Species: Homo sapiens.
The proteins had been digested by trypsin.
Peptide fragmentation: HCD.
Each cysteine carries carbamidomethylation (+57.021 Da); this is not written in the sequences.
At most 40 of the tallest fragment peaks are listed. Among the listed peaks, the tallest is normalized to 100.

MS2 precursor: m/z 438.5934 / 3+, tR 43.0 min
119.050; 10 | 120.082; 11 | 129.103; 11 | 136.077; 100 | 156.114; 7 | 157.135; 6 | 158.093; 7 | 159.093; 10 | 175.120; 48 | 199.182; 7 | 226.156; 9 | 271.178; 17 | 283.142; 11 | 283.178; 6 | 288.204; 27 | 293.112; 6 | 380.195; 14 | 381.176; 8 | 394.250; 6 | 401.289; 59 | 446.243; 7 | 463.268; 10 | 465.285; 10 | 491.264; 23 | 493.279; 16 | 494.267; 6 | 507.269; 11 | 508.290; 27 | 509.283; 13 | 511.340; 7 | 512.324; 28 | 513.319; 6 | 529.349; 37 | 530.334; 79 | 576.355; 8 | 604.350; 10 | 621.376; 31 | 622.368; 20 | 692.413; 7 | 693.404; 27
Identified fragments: 175.120 (y_1), 288.204 (y_2), 401.289 (y_3), 530.334 (y_4), 693.404 (y_5), 226.156 (b_2), 394.250 (b_4), 508.290 (b_5), 621.376 (b_6), 158.093 (y_1-NH3), 271.178 (y_2-NH3), 512.324 (y_4-H2O), 491.264 (b_5-NH3), 604.350 (b_6-NH3), 283.142 (int. PAN), 293.112 (int. YQ(deam)), 380.195 (int. PPAN), 493.279 (int. PPANL), 136.077 (imm. Y)
Sequence: KPPANLYQ(deam)IIR [75%] / KPPAN(deam)LYQIIR [25%]